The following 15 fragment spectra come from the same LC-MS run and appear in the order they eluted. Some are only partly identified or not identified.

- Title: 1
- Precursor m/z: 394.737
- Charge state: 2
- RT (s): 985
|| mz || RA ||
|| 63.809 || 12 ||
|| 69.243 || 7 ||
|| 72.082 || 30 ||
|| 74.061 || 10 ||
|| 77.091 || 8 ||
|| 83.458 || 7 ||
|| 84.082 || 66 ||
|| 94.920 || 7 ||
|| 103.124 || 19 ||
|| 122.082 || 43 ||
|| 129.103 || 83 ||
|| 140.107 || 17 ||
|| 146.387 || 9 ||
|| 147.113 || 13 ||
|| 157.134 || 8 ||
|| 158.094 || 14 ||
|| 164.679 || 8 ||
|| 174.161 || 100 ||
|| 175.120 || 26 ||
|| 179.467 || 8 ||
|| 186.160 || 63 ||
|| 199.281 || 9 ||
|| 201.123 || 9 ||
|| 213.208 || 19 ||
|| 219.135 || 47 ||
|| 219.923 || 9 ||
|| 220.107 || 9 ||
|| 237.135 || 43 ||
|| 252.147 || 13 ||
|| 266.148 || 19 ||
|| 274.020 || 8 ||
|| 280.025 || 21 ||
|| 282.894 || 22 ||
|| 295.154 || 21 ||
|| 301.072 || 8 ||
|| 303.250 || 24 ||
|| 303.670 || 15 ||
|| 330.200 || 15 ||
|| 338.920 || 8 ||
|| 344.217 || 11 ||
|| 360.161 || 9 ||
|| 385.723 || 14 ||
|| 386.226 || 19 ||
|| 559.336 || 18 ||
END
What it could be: no reliable match

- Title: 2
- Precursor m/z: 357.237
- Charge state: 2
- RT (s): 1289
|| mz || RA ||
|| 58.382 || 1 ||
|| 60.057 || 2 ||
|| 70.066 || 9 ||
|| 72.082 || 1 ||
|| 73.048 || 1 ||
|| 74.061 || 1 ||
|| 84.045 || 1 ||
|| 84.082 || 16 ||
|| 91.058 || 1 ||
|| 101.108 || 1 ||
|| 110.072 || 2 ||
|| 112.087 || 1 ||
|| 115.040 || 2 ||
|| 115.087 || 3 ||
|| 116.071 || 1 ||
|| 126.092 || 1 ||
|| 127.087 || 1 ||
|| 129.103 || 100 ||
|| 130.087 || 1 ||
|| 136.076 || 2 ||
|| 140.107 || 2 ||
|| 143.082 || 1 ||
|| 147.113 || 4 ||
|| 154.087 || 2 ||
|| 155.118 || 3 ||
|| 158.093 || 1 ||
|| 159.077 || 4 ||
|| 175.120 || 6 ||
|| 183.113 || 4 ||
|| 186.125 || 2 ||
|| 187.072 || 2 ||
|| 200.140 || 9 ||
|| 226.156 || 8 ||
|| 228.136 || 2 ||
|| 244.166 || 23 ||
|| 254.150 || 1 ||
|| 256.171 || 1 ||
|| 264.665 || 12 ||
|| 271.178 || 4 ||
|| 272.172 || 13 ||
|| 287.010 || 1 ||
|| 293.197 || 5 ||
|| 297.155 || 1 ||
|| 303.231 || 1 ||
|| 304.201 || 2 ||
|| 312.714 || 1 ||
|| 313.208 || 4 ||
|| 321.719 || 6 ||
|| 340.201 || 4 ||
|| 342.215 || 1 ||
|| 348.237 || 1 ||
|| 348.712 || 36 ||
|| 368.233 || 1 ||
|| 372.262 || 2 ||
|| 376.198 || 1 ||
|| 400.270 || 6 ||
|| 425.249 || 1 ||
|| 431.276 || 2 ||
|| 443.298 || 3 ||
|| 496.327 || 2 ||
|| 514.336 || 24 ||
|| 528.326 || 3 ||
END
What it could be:
1. AKAAKPK | 95%
Matched peaks: imm P at 70.066, imm K-17 at 84.082, imm K at 101.108, y1-18 at 129.103, y1-17 at 130.087, y1 at 147.113, b2-17 at 183.113, b2 at 200.140, y2-18 at 226.156, y2 at 244.166, b3-17 at 254.150, b3 at 271.178, y6-17^2 at 313.208, y6^2 at 321.719, b4 at 342.215, precursor-18^2 at 348.237, internal-AAKP at 368.233, y3 at 372.262, y4 at 443.298, y5 at 514.336

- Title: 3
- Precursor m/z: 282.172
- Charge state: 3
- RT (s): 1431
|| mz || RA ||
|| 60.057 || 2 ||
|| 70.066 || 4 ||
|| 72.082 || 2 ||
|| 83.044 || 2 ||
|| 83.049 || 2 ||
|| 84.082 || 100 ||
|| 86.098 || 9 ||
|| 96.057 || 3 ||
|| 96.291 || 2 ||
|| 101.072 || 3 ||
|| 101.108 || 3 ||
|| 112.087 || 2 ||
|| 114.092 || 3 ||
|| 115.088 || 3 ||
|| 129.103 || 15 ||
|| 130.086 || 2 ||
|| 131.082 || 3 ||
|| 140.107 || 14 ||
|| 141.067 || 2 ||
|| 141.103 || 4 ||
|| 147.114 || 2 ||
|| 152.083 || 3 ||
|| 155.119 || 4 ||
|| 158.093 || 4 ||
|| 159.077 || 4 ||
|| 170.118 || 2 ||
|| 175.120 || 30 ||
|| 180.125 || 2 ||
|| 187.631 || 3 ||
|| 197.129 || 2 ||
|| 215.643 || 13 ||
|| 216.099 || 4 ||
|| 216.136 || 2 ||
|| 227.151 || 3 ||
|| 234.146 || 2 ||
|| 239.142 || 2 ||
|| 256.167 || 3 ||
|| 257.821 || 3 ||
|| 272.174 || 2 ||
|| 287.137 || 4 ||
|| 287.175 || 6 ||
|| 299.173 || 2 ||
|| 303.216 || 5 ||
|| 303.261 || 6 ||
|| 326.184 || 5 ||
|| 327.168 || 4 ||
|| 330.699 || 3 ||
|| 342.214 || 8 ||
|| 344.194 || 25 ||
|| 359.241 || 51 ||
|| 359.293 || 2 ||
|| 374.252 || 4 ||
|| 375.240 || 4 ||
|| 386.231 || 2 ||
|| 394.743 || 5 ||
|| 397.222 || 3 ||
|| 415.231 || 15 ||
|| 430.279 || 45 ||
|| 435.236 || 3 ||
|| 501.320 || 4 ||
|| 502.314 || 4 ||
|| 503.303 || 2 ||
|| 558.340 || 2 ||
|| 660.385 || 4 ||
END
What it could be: unknown

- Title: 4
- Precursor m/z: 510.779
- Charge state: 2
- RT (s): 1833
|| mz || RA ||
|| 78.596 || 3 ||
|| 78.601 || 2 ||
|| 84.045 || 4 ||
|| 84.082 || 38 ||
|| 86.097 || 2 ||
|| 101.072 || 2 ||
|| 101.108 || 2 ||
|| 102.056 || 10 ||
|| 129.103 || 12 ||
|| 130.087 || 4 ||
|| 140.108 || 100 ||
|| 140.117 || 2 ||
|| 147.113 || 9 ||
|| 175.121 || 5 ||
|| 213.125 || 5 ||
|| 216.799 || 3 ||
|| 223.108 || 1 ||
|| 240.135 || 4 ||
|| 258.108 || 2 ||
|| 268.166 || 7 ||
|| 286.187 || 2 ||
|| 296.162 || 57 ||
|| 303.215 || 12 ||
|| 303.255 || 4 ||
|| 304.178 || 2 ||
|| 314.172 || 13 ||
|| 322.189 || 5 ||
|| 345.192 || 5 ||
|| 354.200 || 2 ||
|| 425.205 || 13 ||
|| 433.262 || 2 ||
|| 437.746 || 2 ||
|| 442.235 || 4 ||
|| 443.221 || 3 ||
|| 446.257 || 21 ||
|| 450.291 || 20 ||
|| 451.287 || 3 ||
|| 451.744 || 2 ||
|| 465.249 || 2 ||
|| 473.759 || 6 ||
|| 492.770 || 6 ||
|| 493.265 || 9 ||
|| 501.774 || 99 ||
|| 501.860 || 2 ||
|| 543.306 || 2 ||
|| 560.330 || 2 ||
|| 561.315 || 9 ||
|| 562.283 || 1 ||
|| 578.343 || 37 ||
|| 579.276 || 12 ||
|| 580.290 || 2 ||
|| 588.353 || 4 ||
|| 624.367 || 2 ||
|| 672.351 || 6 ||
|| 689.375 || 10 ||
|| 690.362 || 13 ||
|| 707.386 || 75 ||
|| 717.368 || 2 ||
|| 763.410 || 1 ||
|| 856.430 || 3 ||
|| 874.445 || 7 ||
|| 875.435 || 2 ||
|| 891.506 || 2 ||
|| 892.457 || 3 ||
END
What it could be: unknown

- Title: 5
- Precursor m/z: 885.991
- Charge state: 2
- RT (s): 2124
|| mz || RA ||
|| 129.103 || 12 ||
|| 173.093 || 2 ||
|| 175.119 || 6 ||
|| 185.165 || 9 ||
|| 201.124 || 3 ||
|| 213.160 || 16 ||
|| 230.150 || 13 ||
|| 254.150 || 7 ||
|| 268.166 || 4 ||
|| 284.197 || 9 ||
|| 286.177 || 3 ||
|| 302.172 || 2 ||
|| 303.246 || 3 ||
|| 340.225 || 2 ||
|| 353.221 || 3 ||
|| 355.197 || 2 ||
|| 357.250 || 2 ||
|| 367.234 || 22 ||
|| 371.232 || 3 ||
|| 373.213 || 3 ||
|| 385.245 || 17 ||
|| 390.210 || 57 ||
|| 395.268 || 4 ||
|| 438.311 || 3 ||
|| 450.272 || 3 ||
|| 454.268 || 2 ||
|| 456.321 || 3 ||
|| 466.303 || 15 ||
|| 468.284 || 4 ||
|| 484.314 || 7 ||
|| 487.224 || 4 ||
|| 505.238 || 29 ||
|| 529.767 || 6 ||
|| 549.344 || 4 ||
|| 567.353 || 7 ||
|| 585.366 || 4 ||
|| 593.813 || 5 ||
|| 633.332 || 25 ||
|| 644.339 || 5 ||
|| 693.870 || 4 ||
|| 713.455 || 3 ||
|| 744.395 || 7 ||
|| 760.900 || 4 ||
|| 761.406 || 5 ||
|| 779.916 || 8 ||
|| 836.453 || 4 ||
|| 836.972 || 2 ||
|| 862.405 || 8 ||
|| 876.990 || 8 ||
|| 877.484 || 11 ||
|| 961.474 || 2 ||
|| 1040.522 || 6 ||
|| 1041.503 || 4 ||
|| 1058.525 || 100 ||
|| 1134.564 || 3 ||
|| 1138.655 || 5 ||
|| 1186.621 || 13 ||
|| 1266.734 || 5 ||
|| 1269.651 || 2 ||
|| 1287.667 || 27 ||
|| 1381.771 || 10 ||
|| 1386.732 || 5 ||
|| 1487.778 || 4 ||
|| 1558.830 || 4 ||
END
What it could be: unidentified

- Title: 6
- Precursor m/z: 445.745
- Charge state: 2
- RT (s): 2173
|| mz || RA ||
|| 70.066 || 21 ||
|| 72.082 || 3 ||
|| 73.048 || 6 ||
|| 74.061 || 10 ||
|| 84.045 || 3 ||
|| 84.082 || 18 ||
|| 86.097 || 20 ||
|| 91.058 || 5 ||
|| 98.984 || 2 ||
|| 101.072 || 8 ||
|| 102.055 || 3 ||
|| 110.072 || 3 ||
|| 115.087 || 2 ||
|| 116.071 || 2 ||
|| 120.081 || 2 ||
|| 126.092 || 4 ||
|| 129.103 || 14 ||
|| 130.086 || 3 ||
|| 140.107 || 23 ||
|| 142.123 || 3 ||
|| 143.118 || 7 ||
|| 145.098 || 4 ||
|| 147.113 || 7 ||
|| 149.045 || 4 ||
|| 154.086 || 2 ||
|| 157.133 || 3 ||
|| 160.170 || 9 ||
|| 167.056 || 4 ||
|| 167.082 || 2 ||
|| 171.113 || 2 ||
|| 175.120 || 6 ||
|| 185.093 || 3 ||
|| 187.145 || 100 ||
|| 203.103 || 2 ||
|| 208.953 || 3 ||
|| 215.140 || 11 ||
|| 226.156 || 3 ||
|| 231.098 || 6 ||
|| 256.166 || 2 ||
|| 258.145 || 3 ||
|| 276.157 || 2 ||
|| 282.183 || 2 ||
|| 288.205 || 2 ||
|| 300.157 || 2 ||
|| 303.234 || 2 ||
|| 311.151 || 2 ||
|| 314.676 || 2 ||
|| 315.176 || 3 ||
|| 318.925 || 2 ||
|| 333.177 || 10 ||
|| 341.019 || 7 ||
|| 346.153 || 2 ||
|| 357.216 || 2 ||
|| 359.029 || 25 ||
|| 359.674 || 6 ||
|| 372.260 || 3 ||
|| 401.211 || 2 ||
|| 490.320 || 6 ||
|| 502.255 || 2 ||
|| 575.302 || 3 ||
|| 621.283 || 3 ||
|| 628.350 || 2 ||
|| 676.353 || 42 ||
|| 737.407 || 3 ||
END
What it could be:
1. TITELGEK | 70%
Matched peaks: a1 at 74.061, imm E-18 at 84.045, imm K-17 at 84.082, imm L/I at 86.097, imm E at 102.055, y1-18 at 129.103, y1-17 at 130.086, internal-LG-28 at 143.118, y1 at 147.113, internal-LG at 171.113, a2 at 187.145, internal-TE-28 at 203.103, b2 at 215.140, internal-TE at 231.098, y2-18 at 258.145, y2 at 276.157, internal-ELG at 300.157, y3 at 333.177, y5 at 575.302, y6 at 676.353

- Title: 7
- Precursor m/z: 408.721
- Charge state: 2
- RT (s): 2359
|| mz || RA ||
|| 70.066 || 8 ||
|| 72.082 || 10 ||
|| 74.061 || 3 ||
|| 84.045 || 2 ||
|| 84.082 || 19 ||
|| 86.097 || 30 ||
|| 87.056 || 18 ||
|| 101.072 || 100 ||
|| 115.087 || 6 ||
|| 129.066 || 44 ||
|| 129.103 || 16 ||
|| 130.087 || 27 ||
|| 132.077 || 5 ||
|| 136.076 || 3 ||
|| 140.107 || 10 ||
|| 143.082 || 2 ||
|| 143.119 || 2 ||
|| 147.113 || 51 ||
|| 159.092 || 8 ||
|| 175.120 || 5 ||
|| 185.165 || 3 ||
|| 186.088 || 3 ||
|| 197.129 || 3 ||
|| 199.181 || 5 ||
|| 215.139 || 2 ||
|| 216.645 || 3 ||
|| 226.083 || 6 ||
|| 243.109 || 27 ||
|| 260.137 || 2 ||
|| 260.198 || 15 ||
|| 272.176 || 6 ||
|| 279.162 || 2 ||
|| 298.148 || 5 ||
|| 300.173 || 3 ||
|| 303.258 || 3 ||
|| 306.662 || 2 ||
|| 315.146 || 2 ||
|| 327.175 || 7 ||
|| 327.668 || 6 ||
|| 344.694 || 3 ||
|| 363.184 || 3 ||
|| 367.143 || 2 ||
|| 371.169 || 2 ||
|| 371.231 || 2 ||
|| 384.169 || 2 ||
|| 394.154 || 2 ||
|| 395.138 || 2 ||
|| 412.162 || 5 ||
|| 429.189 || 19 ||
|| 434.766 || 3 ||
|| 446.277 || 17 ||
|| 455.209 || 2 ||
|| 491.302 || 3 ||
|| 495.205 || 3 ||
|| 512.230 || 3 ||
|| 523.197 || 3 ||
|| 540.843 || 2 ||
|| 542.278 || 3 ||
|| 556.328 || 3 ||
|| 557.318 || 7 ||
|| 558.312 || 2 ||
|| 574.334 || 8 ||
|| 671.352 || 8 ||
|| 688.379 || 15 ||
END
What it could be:
1. GANQWIK | 80%
Matched peaks: imm Q-17 at 84.045, imm K-17 at 84.082, imm L/I at 86.097, imm N at 87.056, a2 at 101.072, b2 at 129.066, y1-18 at 129.103, y1-17 at 130.087, y1 at 147.113, imm W at 159.092, internal-AN at 186.088, b3-17 at 226.083, b3 at 243.109, y2 at 260.198, internal-WI-28 at 272.176, y4-17^2 at 279.162, internal-WI at 300.173, internal-QW at 315.146, y5^2 at 344.694, b4 at 371.169, internal-NQW at 429.189, y3 at 446.277, y4-18 at 556.328, y4 at 574.334, y5-17 at 671.352, y5 at 688.379

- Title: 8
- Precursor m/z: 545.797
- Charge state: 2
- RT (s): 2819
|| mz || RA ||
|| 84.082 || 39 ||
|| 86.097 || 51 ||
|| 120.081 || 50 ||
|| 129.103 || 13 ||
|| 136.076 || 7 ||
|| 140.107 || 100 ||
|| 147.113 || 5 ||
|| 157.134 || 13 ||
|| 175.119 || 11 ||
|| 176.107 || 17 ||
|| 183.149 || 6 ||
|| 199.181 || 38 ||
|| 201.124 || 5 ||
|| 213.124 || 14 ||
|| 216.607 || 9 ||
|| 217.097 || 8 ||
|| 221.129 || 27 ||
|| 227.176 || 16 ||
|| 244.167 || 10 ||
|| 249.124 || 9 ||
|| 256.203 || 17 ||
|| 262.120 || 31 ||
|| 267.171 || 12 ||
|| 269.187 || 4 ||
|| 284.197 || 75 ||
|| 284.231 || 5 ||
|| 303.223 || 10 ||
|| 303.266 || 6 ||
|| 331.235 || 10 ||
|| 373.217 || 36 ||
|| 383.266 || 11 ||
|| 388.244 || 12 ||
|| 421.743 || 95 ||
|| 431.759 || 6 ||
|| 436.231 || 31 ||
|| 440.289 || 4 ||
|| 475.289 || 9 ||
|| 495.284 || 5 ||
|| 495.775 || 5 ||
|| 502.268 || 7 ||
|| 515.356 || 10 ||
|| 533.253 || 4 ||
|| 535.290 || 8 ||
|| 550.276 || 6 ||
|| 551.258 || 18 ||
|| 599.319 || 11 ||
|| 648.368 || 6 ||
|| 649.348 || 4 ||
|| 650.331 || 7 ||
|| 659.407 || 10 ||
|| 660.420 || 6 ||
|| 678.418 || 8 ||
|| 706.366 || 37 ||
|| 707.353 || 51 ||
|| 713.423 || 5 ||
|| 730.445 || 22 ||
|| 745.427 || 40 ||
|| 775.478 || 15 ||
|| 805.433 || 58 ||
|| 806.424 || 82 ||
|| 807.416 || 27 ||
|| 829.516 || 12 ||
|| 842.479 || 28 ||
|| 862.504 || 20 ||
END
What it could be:
1. FTPPIYQPK | 65%
Matched peaks: imm K-17 at 84.082, imm L/I at 86.097, imm F at 120.081, y1-18 at 129.103, imm Y at 136.076, y1 at 147.113, a2 at 221.129, y2 at 244.167, b2 at 249.124, y6^2 at 373.217, y7^2 at 421.743, internal-PIYQ at 502.268, y4 at 535.290, internal-PPIYQ at 599.319, y5 at 648.368, y6 at 745.427, y7 at 842.479

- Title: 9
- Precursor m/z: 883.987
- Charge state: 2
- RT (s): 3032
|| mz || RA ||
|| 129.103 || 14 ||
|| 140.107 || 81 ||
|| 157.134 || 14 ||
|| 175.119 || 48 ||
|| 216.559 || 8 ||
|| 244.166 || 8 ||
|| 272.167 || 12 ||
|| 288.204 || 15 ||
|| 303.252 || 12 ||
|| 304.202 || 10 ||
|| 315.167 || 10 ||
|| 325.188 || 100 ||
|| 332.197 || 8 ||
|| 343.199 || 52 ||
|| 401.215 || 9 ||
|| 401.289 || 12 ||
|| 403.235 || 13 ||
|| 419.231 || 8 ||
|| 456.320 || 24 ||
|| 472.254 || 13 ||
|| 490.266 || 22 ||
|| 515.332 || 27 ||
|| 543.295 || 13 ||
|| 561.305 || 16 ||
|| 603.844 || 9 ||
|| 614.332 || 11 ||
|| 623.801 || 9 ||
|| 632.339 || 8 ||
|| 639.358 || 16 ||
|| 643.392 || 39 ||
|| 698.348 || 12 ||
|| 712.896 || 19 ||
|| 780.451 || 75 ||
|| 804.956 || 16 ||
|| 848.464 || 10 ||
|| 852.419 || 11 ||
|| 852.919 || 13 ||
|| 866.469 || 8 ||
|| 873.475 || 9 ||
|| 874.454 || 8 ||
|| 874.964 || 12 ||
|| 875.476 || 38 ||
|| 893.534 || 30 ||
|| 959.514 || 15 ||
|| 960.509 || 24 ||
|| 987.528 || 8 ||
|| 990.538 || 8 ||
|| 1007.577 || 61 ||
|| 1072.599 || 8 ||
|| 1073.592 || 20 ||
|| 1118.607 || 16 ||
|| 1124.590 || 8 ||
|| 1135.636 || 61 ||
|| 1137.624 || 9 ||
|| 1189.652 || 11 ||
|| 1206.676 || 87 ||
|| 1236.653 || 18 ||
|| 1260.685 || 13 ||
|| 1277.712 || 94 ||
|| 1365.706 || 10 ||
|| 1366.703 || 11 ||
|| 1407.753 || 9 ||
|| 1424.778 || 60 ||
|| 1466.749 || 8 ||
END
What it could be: no reliable match

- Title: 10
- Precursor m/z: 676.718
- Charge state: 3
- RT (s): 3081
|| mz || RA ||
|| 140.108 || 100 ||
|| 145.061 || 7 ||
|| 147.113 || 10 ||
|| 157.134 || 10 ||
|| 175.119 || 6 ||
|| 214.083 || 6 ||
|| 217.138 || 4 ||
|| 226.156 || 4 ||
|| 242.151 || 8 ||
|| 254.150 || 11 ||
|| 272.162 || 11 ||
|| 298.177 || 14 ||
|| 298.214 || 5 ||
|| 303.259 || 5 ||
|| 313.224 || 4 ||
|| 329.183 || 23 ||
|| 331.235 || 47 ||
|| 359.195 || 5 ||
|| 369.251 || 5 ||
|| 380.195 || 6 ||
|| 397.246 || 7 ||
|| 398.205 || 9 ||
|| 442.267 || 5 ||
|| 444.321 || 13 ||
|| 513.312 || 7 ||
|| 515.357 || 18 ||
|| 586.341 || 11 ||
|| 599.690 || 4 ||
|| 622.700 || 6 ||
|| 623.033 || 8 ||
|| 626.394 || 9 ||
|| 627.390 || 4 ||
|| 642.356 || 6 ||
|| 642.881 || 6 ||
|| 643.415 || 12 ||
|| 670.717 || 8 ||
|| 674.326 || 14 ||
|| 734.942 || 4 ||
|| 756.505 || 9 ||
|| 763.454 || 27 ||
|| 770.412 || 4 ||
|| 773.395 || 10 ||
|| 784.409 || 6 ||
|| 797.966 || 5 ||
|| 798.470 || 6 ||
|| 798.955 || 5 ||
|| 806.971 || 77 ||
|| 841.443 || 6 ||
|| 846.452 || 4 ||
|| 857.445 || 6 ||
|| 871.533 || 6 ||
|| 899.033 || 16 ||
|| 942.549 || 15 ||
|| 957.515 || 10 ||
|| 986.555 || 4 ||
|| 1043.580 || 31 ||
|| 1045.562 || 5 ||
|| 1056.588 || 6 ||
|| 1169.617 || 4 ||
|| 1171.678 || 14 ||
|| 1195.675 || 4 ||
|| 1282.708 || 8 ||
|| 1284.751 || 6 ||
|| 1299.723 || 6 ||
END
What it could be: none found

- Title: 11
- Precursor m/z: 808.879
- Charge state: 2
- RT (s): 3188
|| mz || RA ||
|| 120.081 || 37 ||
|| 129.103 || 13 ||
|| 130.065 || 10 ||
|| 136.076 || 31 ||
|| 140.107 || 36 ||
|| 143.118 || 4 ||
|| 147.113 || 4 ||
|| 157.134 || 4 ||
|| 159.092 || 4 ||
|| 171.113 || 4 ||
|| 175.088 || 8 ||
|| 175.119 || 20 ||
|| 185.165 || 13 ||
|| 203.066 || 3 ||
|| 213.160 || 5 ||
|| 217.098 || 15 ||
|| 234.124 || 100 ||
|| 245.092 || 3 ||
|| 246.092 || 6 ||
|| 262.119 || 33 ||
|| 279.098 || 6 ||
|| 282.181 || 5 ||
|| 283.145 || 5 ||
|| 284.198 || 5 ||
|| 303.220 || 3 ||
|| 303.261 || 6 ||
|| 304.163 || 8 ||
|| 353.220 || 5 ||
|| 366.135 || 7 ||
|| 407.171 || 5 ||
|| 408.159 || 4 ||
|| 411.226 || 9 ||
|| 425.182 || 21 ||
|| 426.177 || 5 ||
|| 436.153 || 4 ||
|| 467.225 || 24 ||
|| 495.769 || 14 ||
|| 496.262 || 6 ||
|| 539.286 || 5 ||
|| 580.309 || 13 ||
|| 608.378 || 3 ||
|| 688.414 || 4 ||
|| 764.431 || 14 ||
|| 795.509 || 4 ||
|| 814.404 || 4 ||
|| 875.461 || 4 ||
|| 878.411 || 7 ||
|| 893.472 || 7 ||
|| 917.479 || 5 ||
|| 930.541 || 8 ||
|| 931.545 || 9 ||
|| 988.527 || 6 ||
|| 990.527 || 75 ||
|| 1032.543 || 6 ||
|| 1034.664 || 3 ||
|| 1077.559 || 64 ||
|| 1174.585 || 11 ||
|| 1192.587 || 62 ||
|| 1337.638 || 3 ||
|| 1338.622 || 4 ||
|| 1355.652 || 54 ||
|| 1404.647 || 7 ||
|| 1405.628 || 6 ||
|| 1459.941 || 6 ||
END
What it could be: no reliable match

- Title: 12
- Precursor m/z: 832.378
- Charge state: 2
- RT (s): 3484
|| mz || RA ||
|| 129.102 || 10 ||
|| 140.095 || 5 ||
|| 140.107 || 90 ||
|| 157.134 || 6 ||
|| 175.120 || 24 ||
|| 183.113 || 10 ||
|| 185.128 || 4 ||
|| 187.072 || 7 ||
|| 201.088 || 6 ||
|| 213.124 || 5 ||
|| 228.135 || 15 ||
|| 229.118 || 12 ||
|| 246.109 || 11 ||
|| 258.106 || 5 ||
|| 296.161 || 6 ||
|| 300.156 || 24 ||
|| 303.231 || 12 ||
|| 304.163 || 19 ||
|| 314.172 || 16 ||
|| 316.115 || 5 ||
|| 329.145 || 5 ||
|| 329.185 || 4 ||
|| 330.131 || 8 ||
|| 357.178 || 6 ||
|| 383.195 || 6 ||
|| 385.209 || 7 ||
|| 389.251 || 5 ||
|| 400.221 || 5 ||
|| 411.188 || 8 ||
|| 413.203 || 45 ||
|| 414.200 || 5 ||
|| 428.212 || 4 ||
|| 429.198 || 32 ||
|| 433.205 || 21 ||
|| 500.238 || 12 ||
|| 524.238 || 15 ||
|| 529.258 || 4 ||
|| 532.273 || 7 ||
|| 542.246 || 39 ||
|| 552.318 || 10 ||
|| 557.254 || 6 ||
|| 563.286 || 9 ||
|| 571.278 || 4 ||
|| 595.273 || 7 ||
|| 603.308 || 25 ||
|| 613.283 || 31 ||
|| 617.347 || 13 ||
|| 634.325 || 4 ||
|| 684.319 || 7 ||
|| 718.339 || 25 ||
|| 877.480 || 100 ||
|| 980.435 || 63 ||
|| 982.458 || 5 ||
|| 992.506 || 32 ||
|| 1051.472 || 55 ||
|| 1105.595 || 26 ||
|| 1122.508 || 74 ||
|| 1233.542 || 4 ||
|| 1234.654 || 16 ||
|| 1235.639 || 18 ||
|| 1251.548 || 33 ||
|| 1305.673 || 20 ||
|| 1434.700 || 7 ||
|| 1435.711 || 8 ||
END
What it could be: none found

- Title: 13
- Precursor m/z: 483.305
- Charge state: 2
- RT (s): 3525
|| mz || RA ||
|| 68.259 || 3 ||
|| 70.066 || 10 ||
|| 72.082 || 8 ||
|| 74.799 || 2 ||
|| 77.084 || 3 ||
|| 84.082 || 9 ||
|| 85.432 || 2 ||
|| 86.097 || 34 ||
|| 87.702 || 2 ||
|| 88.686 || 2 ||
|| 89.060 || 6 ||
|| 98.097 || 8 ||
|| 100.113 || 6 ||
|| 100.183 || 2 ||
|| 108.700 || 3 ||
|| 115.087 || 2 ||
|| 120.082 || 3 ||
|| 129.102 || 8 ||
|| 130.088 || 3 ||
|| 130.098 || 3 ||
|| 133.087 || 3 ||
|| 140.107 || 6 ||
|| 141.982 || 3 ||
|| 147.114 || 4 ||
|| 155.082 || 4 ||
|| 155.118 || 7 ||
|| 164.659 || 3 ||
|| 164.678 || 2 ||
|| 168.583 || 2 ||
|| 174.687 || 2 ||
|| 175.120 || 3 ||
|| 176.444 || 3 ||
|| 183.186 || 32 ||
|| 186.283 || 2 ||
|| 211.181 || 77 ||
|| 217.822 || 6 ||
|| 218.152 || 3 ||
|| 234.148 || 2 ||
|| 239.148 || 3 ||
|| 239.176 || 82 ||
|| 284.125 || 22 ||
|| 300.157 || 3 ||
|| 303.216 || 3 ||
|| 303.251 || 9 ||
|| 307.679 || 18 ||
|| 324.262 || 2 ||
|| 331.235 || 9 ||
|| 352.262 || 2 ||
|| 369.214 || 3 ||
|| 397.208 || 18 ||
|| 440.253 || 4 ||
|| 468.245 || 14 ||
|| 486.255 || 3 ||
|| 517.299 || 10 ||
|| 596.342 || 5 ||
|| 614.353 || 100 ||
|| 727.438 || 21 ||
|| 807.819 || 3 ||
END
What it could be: no reliable match

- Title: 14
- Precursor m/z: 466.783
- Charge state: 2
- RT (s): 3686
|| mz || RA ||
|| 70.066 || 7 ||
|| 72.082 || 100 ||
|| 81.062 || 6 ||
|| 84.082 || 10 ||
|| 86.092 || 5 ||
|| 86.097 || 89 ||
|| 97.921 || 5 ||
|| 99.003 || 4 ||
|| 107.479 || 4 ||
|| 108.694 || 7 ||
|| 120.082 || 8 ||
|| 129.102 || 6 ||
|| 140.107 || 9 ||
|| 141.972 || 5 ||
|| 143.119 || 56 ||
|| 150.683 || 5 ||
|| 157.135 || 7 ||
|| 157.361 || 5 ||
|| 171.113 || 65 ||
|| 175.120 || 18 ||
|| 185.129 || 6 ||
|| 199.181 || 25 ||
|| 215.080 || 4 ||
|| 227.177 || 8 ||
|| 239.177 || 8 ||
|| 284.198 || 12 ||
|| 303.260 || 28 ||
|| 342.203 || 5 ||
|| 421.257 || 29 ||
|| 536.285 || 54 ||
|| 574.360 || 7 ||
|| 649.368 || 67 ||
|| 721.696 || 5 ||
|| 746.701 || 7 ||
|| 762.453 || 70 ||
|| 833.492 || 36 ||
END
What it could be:
1. VALLDVFR | 95%
Matched peaks: imm V at 72.082, imm L/I at 86.097, imm F at 120.082, a2 at 143.119, internal-AL-28 at 157.135, b2 at 171.113, y1 at 175.120, internal-AL at 185.129, internal-LL-28 at 199.181, internal-LL at 227.177, b3 at 284.198, internal-LLD at 342.203, y3 at 421.257, y4 at 536.285, y5 at 649.368, y6 at 762.453, y7 at 833.492

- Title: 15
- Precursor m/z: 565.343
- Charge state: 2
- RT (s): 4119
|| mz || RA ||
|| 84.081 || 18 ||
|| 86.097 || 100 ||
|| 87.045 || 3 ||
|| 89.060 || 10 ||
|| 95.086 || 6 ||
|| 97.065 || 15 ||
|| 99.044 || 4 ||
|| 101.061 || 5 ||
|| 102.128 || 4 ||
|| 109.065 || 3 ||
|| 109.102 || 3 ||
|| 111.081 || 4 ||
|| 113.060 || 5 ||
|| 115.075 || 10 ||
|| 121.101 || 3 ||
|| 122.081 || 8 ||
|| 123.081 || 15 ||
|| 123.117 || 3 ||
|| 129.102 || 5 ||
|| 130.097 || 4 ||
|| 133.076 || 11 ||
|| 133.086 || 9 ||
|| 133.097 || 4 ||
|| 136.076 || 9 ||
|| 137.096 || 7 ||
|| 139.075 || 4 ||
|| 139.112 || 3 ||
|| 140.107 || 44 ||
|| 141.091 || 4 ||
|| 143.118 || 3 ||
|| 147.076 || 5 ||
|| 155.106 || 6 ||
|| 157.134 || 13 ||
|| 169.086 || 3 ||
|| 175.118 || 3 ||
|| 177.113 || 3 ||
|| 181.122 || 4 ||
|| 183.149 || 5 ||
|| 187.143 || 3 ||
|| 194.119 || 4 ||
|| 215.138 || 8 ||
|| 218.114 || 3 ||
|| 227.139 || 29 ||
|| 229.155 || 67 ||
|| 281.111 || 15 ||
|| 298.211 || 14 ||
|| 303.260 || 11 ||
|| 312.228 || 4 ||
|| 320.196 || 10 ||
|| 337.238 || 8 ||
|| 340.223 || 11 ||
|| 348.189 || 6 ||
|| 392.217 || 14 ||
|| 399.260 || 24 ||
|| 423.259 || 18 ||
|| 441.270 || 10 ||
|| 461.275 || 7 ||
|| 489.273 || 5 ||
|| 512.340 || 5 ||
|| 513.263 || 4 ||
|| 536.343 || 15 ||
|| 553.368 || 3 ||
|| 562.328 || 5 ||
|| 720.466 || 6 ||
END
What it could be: no confident match

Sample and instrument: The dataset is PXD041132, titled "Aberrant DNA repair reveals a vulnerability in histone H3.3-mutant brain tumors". The sample material stems from Homo sapiens. The sample: strain: U2OS; material: cells (histone gel bands from total extract). Protein digestion was performed with trypsin. Instrument: Q Exactive HF; fragmentation: HCD.